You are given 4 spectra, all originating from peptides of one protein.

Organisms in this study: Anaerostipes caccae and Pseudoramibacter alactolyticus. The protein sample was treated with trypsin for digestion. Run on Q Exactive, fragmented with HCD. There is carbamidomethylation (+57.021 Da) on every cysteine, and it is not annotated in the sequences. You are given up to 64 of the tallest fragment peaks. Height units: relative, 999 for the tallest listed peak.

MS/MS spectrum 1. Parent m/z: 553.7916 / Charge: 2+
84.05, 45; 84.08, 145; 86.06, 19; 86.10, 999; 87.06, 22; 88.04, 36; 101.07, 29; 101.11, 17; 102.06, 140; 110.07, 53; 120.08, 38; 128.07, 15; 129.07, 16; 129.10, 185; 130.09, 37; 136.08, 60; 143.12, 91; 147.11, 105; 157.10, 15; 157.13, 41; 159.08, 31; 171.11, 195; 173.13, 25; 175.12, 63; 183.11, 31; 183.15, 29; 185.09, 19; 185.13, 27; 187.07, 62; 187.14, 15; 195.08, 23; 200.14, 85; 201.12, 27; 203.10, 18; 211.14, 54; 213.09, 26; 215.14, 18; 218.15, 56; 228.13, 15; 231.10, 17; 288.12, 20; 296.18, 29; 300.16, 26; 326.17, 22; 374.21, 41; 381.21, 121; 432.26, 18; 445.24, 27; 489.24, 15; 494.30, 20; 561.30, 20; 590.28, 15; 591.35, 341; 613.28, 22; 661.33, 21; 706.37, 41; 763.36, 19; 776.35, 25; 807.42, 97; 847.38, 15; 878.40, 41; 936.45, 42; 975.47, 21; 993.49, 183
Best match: LGETDPLYAK
How sure: high, 99%
Marked peaks:
84.05, 45 = imm(E-H2O); 84.08, 145 = imm(K-NH3); 86.06, 19 = ?; 86.10, 999 = imm(L/I); 87.06, 22 = ?; 88.04, 36 = imm(D); 101.07, 29 = ?; 101.11, 17 = imm(K); 102.06, 140 = imm(E); 110.07, 53 = ?; 120.08, 38 = ?; 128.07, 15 = ?; 129.07, 16 = ?; 129.10, 185 = y_1-H2O; 130.09, 37 = y_1-NH3; 136.08, 60 = imm(Y); 143.12, 91 = a_2; 147.11, 105 = y_1; 157.10, 15 = ?; 157.13, 41 = ?; 159.08, 31 = int. GE-CO; 171.11, 195 = b_2; 173.13, 25 = ?; 175.12, 63 = ?; 183.11, 31 = ?; 183.15, 29 = int. PL-CO; 185.09, 19 = int. DP-CO; 185.13, 27 = ?; 187.07, 62 = int. GE; 187.14, 15 = ?; 195.08, 23 = ?; 200.14, 85 = y_2-H2O; 201.12, 27 = y_2-NH3; 203.10, 18 = int. ET-CO; 211.14, 54 = int. PL; 213.09, 26 = int. DP; 215.14, 18 = ?; 218.15, 56 = y_2; 228.13, 15 = ?; 231.10, 17 = int. ET; 288.12, 20 = int. GET; 296.18, 29 = y_5(2+); 300.16, 26 = b_3; 326.17, 22 = int. DPL; 374.21, 41 = int. PLY; 381.21, 121 = y_3; 432.26, 18 = ?; 445.24, 27 = int. PLYA; 489.24, 15 = ?; 494.30, 20 = y_4; 561.30, 20 = ?; 590.28, 15 = ?; 591.35, 341 = y_5; 613.28, 22 = b_6; 661.33, 21 = ?; 706.37, 41 = y_6; 763.36, 19 = ?; 776.35, 25 = ?; 807.42, 97 = y_7; 847.38, 15 = ?; 878.40, 41 = ?; 936.45, 42 = ?; 975.47, 21 = y_9-H2O; 993.49, 183 = y_9

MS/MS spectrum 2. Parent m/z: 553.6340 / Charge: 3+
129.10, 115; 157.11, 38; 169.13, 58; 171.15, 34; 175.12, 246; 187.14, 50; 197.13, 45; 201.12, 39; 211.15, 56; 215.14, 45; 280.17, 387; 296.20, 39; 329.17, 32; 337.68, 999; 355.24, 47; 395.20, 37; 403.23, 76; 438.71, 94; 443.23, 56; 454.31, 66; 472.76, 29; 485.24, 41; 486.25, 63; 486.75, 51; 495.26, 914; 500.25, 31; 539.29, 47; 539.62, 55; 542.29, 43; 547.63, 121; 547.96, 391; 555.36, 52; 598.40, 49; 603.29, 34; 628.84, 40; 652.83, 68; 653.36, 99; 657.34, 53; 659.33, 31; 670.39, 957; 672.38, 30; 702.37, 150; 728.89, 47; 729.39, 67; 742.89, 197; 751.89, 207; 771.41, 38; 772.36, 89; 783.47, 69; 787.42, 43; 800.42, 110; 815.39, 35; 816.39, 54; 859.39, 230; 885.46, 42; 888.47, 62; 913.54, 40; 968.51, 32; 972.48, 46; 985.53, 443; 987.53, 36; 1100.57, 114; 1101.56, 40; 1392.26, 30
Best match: RVVVTDISDDRVER
How sure: high, 99%
Marked peaks:
129.10, 115 = ?; 157.11, 38 = y_1-H2O; 169.13, 58 = ?; 171.15, 34 = ?; 175.12, 246 = y_1; 187.14, 50 = ?; 197.13, 45 = ?; 201.12, 39 = int. VT; 211.15, 56 = ?; 215.14, 45 = ?; 280.17, 387 = y_4(2+); 296.20, 39 = ?; 329.17, 32 = y_5-NH3(2+); 337.68, 999 = y_5(2+); 355.24, 47 = b_3; 395.20, 37 = y_6(2+); 403.23, 76 = y_3; 438.71, 94 = y_7(2+); 443.23, 56 = ?; 454.31, 66 = b_4; 472.76, 29 = ?; 485.24, 41 = ?; 486.25, 63 = y_8-H2O(2+); 486.75, 51 = y_8-NH3(2+); 495.26, 914 = y_8(2+); 500.25, 31 = int. DRVE; 539.29, 47 = ?; 539.62, 55 = ?; 542.29, 43 = ?; 547.63, 121 = parent-H2O(3+); 547.96, 391 = parent-NH3(3+); 555.36, 52 = b_5; 598.40, 49 = ?; 603.29, 34 = y_10(2+); 628.84, 40 = b_11(2+); 652.83, 68 = y_11(2+); 653.36, 99 = b_6-NH3; 657.34, 53 = y_5-NH3; 659.33, 31 = ?; 670.39, 957 = b_6; 672.38, 30 = ?; 702.37, 150 = y_12(2+); 728.89, 47 = ?; 729.39, 67 = ?; 742.89, 197 = b_13(2+); 751.89, 207 = y_13(2+); 771.41, 38 = ?; 772.36, 89 = y_6-NH3; 783.47, 69 = b_7; 787.42, 43 = ?; 800.42, 110 = ?; 815.39, 35 = ?; 816.39, 54 = ?; 859.39, 230 = y_7-NH3; 885.46, 42 = ?; 888.47, 62 = ?; 913.54, 40 = ?; 968.51, 32 = b_9-NH3; 972.48, 46 = y_8-NH3; 985.53, 443 = b_9; 987.53, 36 = ?; 1100.57, 114 = b_10; 1101.56, 40 = ?; 1392.26, 30 = ?

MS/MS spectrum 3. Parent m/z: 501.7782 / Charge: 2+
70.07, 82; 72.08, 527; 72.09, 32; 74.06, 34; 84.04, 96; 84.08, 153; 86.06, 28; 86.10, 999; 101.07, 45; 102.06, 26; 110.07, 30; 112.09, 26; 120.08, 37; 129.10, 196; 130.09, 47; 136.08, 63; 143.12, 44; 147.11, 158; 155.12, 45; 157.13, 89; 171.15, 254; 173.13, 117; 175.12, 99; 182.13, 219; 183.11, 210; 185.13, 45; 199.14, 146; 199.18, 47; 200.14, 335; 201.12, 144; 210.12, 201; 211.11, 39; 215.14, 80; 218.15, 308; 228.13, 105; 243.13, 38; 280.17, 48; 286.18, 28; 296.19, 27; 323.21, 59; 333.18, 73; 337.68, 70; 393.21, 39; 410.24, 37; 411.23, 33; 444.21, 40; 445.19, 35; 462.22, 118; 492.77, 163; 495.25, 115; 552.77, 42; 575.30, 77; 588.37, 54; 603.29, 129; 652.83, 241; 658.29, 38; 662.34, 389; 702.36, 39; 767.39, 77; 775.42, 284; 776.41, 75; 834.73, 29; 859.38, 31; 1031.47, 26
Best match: QVISIEDAK
How sure: high, 99%
Marked peaks:
70.07, 82 = ?; 72.08, 527 = imm(V); 72.09, 32 = ?; 74.06, 34 = ?; 84.04, 96 = imm(E-H2O); 84.08, 153 = imm(K-NH3); 86.06, 28 = ?; 86.10, 999 = imm(L/I); 101.07, 45 = a_1; 102.06, 26 = imm(E); 110.07, 30 = ?; 112.09, 26 = ?; 120.08, 37 = ?; 129.10, 196 = y_1-H2O; 130.09, 47 = y_1-NH3; 136.08, 63 = ?; 143.12, 44 = ?; 147.11, 158 = y_1; 155.12, 45 = ?; 157.13, 89 = ?; 171.15, 254 = ?; 173.13, 117 = ?; 175.12, 99 = ?; 182.13, 219 = ?; 183.11, 210 = ?; 185.13, 45 = ?; 199.14, 146 = ?; 199.18, 47 = ?; 200.14, 335 = a_2; 201.12, 144 = y_2-NH3; 210.12, 201 = b_2-H2O; 211.11, 39 = b_2-NH3; 215.14, 80 = int. IE-CO; 218.15, 308 = y_2; 228.13, 105 = b_2; 243.13, 38 = int. IE; 280.17, 48 = ?; 286.18, 28 = ?; 296.19, 27 = ?; 323.21, 59 = b_3-H2O; 333.18, 73 = y_3; 337.68, 70 = ?; 393.21, 39 = ?; 410.24, 37 = b_4-H2O; 411.23, 33 = b_4-NH3; 444.21, 40 = y_4-H2O; 445.19, 35 = y_4-NH3; 462.22, 118 = y_4; 492.77, 163 = parent-H2O(2+); 495.25, 115 = ?; 552.77, 42 = ?; 575.30, 77 = y_5; 588.37, 54 = ?; 603.29, 129 = ?; 652.83, 241 = ?; 658.29, 38 = ?; 662.34, 389 = y_6; 702.36, 39 = ?; 767.39, 77 = b_7-H2O; 775.42, 284 = y_7; 776.41, 75 = ?; 834.73, 29 = ?; 859.38, 31 = ?; 1031.47, 26 = ?

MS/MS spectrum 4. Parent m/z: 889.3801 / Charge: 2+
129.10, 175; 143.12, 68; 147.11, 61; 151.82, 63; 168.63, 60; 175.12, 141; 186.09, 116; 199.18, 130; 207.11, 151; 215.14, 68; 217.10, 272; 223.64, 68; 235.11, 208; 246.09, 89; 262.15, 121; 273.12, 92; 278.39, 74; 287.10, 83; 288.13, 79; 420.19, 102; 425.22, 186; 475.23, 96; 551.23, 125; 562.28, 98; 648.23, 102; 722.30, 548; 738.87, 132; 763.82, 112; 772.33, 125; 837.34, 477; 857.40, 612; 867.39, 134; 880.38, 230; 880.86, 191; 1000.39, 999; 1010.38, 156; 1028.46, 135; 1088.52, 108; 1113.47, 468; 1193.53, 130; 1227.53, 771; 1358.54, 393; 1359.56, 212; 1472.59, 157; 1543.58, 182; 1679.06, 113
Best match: FSANMNLYDCHYSR
How sure: high, 99%
Marked peaks:
129.10, 175 = ?; 143.12, 68 = ?; 147.11, 61 = ?; 151.82, 63 = ?; 168.63, 60 = ?; 175.12, 141 = y_1; 186.09, 116 = int. AN; 199.18, 130 = ?; 207.11, 151 = a_2; 215.14, 68 = ?; 217.10, 272 = b_2-H2O; 223.64, 68 = ?; 235.11, 208 = b_2; 246.09, 89 = int. NM; 262.15, 121 = y_2; 273.12, 92 = ?; 278.39, 74 = ?; 287.10, 83 = ?; 288.13, 79 = b_3-H2O; 420.19, 102 = b_4; 425.22, 186 = y_3; 475.23, 96 = ?; 551.23, 125 = b_5; 562.28, 98 = y_4; 648.23, 102 = b_6-NH3; 722.30, 548 = y_5; 738.87, 132 = ?; 763.82, 112 = y_12-NH3(2+); 772.33, 125 = y_12(2+); 837.34, 477 = y_6; 857.40, 612 = ?; 867.39, 134 = ?; 880.38, 230 = parent-H2O(2+); 880.86, 191 = parent-NH3(2+); 1000.39, 999 = y_7; 1010.38, 156 = ?; 1028.46, 135 = ?; 1088.52, 108 = ?; 1113.47, 468 = y_8; 1193.53, 130 = ?; 1227.53, 771 = y_9; 1358.54, 393 = y_10; 1359.56, 212 = ?; 1472.59, 157 = y_11; 1543.58, 182 = ?; 1679.06, 113 = ?

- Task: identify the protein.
  GroES-like protein (ANACAC_00867, B0MBE0, Anaerostipes caccae).

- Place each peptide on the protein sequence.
  RVVVTDISDDRVER (214-227), QVISIEDAK (230-238), FSANMNLYDCHYSR (305-318), LGETDPLYAK (393-402).

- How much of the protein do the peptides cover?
  The peptides cover 47 of the 428 residues, i.e. 11%.